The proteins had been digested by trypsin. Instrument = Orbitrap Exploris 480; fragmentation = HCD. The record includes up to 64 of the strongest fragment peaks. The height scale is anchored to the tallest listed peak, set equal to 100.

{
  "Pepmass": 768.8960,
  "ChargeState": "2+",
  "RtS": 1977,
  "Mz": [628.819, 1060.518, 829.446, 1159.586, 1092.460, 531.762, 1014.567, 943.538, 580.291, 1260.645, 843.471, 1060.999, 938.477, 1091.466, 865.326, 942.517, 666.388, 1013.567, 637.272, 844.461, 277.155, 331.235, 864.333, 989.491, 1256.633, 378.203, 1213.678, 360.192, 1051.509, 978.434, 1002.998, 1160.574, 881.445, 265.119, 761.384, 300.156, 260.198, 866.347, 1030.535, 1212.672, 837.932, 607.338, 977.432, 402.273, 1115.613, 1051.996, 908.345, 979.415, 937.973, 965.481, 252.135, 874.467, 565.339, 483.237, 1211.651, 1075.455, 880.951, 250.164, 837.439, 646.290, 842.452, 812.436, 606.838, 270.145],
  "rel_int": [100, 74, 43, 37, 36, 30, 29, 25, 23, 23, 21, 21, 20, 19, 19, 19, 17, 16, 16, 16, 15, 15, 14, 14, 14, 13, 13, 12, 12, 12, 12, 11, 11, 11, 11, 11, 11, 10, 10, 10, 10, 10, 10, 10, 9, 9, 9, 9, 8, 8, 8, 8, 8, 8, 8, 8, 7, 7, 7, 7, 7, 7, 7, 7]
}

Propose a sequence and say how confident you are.
YITVADLEQSLER
Certainty: high, 99%

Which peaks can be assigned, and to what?
761.384 (y6); 874.467 (y7); 989.491 (y8); 1060.518 (y9); 1159.586 (y10); 580.291 (y10++); 1260.645 (y11); 277.155 (b2); 378.203 (b3); 360.192 (b3-H2O); 300.156 (internal ADL)

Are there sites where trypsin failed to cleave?
No missed sites.

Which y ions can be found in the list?
y6, y7, y8, y9, y10 and y11.

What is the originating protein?
Glyoxalase family protein (MXAN_6707, Q1CXP9), residues 77 to 89.